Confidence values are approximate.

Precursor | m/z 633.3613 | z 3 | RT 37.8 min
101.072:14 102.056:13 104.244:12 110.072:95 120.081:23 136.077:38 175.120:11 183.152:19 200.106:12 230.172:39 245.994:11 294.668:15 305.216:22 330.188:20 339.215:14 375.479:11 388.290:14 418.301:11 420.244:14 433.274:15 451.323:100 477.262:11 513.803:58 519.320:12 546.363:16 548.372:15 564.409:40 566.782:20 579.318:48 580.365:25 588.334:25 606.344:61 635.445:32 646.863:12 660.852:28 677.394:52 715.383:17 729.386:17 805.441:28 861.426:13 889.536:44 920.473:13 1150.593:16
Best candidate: (tmtpro)-DVSAQDTELALK(tmtpro)
Probability: 0.90
Modified residues: a TMTpro tag on the N-terminus and a TMTpro tag on K12
Chemical formula: C70[13C]14H142N16[15N]4O28
Calculated monoisotopic mass: 1897.0654 Da
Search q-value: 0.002
Taxon: Mus musculus
Residues the ladder does not order: T7-L9
Fragment assignments: y1 at 451.323, b3 at 606.344, b4 at 677.394, y2 at 564.409, y3 at 635.445, b5 at 805.441, b3-H2O at 588.334, cleaved tag at 305.216, imm(Q) at 101.072, b1 at 420.244, imm(E) at 102.056, b6 at 920.473, b2 at 519.320

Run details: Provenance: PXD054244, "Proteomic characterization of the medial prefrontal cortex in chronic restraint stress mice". Sample organism: Mus musculus. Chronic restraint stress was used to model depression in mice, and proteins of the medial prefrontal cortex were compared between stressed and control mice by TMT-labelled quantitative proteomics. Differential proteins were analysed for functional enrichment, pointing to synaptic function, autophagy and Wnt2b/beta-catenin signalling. Sample conditions: material: medial prefrontal cortex. Digestion protease: trypsin. Spectrometer: Orbitrap Fusion Lumos.